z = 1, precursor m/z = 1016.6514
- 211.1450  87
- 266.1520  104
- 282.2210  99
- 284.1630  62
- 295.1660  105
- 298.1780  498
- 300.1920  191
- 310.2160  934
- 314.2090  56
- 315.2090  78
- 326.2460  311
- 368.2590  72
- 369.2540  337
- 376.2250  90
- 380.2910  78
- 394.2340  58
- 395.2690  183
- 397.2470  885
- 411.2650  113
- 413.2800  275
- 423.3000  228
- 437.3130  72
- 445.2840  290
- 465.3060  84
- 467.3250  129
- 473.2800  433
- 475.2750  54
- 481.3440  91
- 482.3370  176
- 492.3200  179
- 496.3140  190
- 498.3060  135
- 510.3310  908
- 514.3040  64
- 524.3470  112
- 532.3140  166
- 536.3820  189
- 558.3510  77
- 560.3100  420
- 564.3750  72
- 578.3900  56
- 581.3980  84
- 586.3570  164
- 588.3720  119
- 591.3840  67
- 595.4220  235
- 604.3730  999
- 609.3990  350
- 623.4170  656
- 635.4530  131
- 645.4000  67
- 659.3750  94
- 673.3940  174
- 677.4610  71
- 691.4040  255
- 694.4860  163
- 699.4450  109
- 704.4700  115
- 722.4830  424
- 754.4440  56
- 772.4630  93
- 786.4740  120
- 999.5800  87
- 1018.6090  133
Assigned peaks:
- 266.1520: VSP-H2O internal
- 284.1630: VSP internal
- 295.1660: y(2)
- 298.1780: SPL internal
- 300.1920: LVS internal
- 310.2160: PLV internal
- 326.2460: b(3)
- 376.2250: y(3)-H2O
- 394.2340: y(3)
- 395.2690: b(4)-H2O
- 397.2470: LVSP internal
- 413.2800: b(4)
- 473.2800: PLVY internal
- 482.3370: a(5)
- 492.3200: b(5)-H2O
- 510.3310: b(5)
- 595.4220: a(6)
- 604.3730: y(5)
- 623.4170: b(6)
- 673.3940: y(6)-H2O
- 691.4040: y(6)
- 694.4860: a(7)
- 704.4700: b(7)-H2O
- 722.4830: b(7)
- 772.4630: y(7)-H2O
Likeliest peptide: ILVSPLVYL
Estimated probability: 99%
Formula: C51H85N9O12; Monoisotopic mass: 1015.6318 Da; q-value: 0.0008; Organism: Homo sapiens; Measured neutral mass: 1015.644 Da; Order not fixed by the main ion series: I1-V3, Y8-L9

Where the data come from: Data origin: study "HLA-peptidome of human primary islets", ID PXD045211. The origin of the sample is Homo sapiens. Experimental condition: material: pancreatic islets; clinical group: non-diabetic donor; treatment: none (untreated); extract: HLA class I-bound peptides (W6/32 immunoprecipitation). The peptides were not produced by a protease digestion step. Data acquired on timsTOF SCP.